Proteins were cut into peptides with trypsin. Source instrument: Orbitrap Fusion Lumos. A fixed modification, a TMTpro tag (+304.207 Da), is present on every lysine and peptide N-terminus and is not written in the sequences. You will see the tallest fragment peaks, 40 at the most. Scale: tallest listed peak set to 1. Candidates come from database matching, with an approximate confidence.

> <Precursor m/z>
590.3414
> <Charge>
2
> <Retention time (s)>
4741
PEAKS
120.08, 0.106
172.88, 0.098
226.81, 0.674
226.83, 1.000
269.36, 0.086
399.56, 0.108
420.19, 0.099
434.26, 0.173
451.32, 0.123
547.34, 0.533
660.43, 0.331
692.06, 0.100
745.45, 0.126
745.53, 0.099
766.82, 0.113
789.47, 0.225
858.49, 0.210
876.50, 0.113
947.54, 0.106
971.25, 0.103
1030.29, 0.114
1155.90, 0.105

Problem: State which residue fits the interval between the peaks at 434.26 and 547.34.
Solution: The gap amounts to 113.08; the matching residue is leucine or isoleucine (L/I) at residue mass 113.08.

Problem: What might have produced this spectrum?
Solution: ELLQ(+0.98)SALT
Estimated confidence: 99%

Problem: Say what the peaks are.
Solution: b1 434.26, b2 547.34, b3 660.43, b4 789.47, b5-H2O 858.49, b5 876.50, b6 947.54